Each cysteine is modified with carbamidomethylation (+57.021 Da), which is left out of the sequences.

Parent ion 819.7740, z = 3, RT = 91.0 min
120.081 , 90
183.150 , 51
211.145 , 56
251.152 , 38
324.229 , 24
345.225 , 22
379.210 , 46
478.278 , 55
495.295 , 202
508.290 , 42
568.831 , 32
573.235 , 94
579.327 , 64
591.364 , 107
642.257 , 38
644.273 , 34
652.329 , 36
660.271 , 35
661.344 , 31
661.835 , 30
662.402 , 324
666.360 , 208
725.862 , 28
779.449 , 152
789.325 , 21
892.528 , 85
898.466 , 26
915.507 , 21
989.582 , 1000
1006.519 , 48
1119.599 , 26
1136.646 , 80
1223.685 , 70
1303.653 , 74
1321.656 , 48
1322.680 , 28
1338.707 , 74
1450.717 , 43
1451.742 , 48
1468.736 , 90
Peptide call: IHQVLAPSCLDSFPLLSAYVAR
Confidence: 0.99
PTMs: only the fixed ones
Formula: C112H177N29O31S
Calculated monoisotopic mass: 2456.2886 Da
Matched intensity: 93%
Bond coverage: 16 of 21
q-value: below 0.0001
Stretches of unproven order: I1-H2, P7-C9, V20-R22
Identified fragments:
120.081 , 90 "Imm-F"
183.150 , 51 "int(PL-CO)"
211.145 , 56 "int(PL)"
251.152 , 38 "b2"
324.229 , 24 "int(PLL)"
345.225 , 22 "y3"
379.210 , 46 "b3"
478.278 , 55 "b4"
495.295 , 202 "y9 2+"
508.290 , 42 "y4"
568.831 , 32 "y10 2+"
573.235 , 94 "int(PSCLD)"
579.327 , 64 "y5"
591.364 , 107 "b5"
642.257 , 38 "unknown"
644.273 , 34 "unknown"
652.329 , 36 "b12-H2O 2+"
660.271 , 35 "int(PSCLDS)"
661.344 , 31 "unknown"
661.835 , 30 "unknown"
662.402 , 324 "b6"
666.360 , 208 "y6"
725.862 , 28 "b13-H2O 2+"
779.449 , 152 "y7"
789.325 , 21 "unknown"
892.528 , 85 "y8"
898.466 , 26 "y16 2+"
915.507 , 21 "unknown"
989.582 , 1000 "y9"
1006.519 , 48 "b9"
1119.599 , 26 "b10"
1136.646 , 80 "y10"
1223.685 , 70 "y11"
1303.653 , 74 "b12-H2O"
1321.656 , 48 "b12"
1322.680 , 28 "unknown"
1338.707 , 74 "y12"
1450.717 , 43 "b13-H2O"
1451.742 , 48 "unknown"
1468.736 , 90 "b13"

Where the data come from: The proteins were cleaved with trypsin. Acquisition details: instrument Orbitrap Fusion Lumos, fragmentation HCD.